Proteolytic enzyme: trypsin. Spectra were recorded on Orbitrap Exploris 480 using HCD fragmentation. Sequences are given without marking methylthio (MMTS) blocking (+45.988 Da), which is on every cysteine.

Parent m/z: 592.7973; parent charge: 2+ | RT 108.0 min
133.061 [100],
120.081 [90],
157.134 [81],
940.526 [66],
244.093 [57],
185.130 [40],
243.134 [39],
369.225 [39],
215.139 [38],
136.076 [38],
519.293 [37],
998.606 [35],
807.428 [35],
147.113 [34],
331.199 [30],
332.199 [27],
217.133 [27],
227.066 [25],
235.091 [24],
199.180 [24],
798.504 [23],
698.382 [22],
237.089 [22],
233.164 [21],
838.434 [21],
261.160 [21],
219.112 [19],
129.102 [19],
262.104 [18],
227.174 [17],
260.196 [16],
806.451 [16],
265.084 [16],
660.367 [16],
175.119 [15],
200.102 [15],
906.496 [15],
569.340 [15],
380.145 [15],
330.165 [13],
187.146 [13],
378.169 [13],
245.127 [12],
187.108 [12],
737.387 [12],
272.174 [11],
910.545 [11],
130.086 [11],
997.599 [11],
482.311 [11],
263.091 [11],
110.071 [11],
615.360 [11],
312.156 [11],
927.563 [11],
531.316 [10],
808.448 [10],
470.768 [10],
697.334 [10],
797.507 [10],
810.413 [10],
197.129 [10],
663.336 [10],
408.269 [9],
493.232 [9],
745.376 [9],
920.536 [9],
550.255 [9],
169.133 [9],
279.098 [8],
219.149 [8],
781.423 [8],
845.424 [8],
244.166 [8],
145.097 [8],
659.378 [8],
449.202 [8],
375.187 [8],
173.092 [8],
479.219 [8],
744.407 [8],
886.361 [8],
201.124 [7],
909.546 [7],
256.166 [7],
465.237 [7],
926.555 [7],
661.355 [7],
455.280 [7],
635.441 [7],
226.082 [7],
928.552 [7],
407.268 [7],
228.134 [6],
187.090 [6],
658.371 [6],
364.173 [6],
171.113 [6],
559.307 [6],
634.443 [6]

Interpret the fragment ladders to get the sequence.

The precursor's neutral mass is 1183.580 Da, given m/z 592.7973 and charge 2+.

y ions in order from the C-terminus, measured from water plus a proton (19.018):
y1 133.061: +114.043 = N
y2 262.104: +129.043 = E
y3 375.187: +113.083 = L/I
What is left from the last y ion to MH+: 809.40 = an unresolved gap

b series, read from the N-terminus, beginning at a proton (1.007):
b2 215.139: +214.132 = a gap, perhaps L/I + T
b3 330.165: +115.026 = D
b4 493.232: +163.067 = Y
b6 663.336: +170.104 = a gap, perhaps A + V, or G + L/I
b7 810.413: +147.077 = F
Delta mass, final b ion to full peptide (MH+ minus water): 356.16 = an unresolved gap

What the steps support is {214.132}DY{170.104}FLEN; they leave the rest open. Each L may be isoleucine.

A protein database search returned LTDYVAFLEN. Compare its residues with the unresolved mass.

- LT: calculated 214.132, observed 214.132
- VA: calculated 170.106, observed 170.104
Peptide mass: 1183.576 Da (calculated).

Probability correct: 99%
Marked peaks:
* 133.061 = y1
* 262.104 = y2
* 375.187 = y3
* 215.139 = b2
* 330.165 = b3
* 493.232 = b4
* 663.336 = b6
* 810.413 = b7
* 244.093 = y2-H2O
* 197.129 = b2-H2O
* 312.156 = b3-H2O
* 187.146 = a2
* 465.237 = a4
* 332.199 = internal AFL
* 378.169 = internal DYV
* 380.145 = internal TDY
* 449.202 = internal DYVA
* 120.081 = F immonium
* 136.076 = Y immonium